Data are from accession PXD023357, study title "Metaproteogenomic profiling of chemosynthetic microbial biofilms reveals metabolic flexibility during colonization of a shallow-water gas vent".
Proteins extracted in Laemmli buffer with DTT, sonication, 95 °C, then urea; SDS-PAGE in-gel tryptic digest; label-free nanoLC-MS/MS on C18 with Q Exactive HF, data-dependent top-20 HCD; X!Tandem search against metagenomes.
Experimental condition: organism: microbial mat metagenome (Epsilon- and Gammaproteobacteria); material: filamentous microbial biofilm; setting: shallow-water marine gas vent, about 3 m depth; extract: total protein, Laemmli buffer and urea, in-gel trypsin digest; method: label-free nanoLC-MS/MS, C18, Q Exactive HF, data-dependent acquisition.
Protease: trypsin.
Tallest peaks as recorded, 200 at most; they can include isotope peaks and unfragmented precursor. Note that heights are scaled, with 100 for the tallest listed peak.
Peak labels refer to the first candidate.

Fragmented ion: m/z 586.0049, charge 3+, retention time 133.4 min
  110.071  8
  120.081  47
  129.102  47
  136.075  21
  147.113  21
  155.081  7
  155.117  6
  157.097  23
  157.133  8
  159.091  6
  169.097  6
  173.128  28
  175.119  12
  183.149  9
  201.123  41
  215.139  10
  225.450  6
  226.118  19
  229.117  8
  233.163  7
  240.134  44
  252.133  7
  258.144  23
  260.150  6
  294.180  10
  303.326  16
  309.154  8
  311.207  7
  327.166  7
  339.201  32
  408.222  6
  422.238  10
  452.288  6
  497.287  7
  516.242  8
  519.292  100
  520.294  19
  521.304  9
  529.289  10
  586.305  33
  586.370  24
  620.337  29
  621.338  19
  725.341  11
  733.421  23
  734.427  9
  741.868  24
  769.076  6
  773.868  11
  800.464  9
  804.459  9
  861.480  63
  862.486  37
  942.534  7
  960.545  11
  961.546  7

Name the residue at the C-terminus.
K, lysine.

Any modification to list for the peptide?
Nope.

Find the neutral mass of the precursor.
1754.993 Da, i.e. (m/z − 1.00728) × 3.

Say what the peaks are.
120.081 is immonium F; 129.102 is a2; 147.113 is y1; 155.081 is internal GP; 157.097 is b2; 169.097 is internal PA; 173.128 is internal VT-CO; 201.123 is internal VT; 215.139 is internal IT; 226.118 is internal GPA; 240.134 is b3-H2O; 258.144 is b3; 260.150 is y5++; 294.180 is y2; 327.166 is internal GPAT; 339.201 is b4-H2O; 422.238 is y4; 452.288 is b5-H2O; 519.292 is y5; 520.294 is y5 iso1; 620.337 is y6; 621.338 is y6 iso1; 733.421 is y7; 734.427 is y7 iso1; 800.464 is y17++; 804.459 is y8; 861.480 is y9; 862.486 is y9 iso1; 942.534 is y10-H2O; 960.545 is y10; 961.546 is y10 iso1

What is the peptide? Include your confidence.
GVTVIGPATVGAITPGAFK (very high)